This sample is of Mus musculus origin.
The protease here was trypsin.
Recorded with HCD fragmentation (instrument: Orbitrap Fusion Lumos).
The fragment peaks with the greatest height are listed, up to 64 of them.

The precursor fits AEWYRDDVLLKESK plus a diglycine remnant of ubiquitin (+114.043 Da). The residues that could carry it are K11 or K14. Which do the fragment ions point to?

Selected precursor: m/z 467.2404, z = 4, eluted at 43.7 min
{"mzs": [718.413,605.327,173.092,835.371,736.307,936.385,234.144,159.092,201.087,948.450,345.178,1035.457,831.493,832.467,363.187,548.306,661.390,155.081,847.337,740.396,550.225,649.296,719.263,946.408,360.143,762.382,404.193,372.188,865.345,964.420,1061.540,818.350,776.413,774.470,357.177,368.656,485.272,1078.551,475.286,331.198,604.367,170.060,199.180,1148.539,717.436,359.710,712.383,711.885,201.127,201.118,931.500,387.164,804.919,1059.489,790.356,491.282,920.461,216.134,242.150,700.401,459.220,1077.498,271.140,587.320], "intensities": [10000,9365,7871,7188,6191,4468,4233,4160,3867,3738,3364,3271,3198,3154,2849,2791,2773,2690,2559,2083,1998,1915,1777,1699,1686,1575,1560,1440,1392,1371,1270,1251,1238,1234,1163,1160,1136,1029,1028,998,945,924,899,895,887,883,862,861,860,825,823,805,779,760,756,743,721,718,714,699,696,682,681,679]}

Compatible with y2 at 234.144 and y3 at 363.187: K11. Not compatible: K14. Localized to K11: AEWYRDDVLLK[+114.0429]ESK.

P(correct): 99%
Fragment annotation:
immonium W: 159.092
a2: 173.092
b2: 201.087
y2-H2O: 216.134
y2: 234.144
y3-H2O: 345.178
y5^2: 359.710
y3: 363.187
internal-K[+114.0429]E: 372.188
b3: 387.164
internal-K[+114.0429]ES: 459.220
internal-LK[+114.0429]E: 485.272
b4: 550.225
y4-H2O: 587.320
y4: 605.327
y5-H2O: 700.401
y5: 718.413
y11^2: 740.396
y6: 831.493
b7: 936.385
b8: 1035.457
b9: 1148.539